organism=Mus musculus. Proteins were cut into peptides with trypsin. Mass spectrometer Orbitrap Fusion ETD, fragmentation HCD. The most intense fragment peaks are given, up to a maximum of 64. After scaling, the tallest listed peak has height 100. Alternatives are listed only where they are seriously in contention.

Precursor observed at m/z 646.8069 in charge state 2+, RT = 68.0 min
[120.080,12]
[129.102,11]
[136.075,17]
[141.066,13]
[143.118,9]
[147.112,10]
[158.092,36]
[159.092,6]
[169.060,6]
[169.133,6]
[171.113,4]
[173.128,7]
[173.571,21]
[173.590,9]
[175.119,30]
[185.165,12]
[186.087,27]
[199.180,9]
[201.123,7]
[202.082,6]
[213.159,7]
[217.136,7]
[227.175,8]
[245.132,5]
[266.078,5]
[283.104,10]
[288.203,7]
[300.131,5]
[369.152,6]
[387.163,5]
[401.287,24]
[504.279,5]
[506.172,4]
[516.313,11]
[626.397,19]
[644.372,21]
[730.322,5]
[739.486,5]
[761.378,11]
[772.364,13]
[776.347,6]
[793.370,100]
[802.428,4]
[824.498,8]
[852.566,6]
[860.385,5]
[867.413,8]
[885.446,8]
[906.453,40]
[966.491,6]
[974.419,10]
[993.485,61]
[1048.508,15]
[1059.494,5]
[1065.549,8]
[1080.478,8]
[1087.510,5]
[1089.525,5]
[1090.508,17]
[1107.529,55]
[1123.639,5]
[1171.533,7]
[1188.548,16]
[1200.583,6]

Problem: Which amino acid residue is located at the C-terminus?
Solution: That is arginine (R).

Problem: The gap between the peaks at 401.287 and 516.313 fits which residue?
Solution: Difference 115.026, in line with aspartate (D) (residue mass 115.027).

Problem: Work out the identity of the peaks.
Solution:
y6	793.370
y8	993.485
y9	1107.529
y7	906.453
a2	158.092
y1	175.119
b2	186.087
y3	401.287
y5	644.372
y9-17	1090.508
y4	516.313
b3-17	283.104
int. LI-28	199.180
int. LI	227.175
int. SL-28	173.128
y2	288.203
int. SL	201.123
b4-18	369.152
int. NS	202.082
y6-17	776.347
b2-17	169.060
b3	300.131
b4	387.163
y9-18	1089.525
int. LC(+45.99)QD	506.172

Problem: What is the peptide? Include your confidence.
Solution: NANSLC(+45.99)QDLIR (0.99)

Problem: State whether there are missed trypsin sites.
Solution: None were missed.

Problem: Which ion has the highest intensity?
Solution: The peak at m/z 793.370 is the ion y6, which here means the last 6 residues (CQDLIR), charge 1+.

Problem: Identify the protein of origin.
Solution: BC005685 protein (BC005685, Q99J11), residues 271 to 281.